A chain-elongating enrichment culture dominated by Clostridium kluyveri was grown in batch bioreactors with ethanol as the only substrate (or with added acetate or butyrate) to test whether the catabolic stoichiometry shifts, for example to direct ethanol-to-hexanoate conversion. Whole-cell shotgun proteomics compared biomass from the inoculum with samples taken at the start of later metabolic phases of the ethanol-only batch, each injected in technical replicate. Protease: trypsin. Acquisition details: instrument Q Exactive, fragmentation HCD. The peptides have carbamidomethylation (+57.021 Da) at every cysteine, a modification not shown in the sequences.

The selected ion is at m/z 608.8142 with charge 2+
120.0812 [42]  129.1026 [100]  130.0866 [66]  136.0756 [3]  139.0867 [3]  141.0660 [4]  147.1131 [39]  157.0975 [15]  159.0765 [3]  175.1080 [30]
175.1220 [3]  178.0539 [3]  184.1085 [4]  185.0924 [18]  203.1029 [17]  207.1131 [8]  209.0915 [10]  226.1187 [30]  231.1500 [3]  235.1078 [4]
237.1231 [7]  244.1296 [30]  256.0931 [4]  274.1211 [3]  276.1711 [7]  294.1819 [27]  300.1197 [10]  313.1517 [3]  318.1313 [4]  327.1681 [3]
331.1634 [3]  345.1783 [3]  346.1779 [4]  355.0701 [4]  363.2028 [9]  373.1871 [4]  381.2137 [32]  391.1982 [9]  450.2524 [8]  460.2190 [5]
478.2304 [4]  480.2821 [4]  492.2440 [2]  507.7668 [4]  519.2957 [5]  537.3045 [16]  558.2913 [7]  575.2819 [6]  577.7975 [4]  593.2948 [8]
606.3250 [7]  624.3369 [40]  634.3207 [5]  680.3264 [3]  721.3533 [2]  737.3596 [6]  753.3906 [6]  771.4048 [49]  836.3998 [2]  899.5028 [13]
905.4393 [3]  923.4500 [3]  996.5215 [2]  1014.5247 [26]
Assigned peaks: {"120.08": "imm(F)", "129.10": "y(1)-H2O", "130.09": "y(1)-NH3", "147.11": "y(1)", "157.10": "int(GV)", "175.11": "a(2)", "185.09": "b(2)-H2O", "203.10": "b(2)", "207.11": "int(FS-CO)", "235.11": "int(FS)", "244.13": "int(DK)", "276.17": "y(2)-H2O", "294.18": "y(2)", "300.12": "b(3)-H2O", "318.13": "b(3)", "327.17": "int(TDK-H2O)", "331.16": "int(SGVS)", "345.18": "int(TDK)", "363.20": "y(3)-H2O", "381.21": "y(3)", "391.20": "int(DKF)", "450.25": "y(8)^2", "478.23": "int(DKFS)", "480.28": "y(4)", "492.24": "int(TDKF)", "507.77": "y(9)^2", "519.30": "y(5)-H2O", "537.30": "y(5)", "558.29": "y(10)^2", "575.28": "b(5)-H2O", "593.29": "b(5)", "606.33": "y(6)-H2O", "624.34": "y(6)", "680.33": "b(6)", "753.39": "y(7)-H2O", "771.40": "y(7)", "899.50": "y(8)", "905.44": "b(9)-H2O", "923.45": "b(9)", "996.52": "y(9)-H2O", "1014.52": "y(9)"}
Call: TTDKFSGVSFK - 99%
Backbone bonds with an ion: 10 of 10 | Stretches of unproven order: none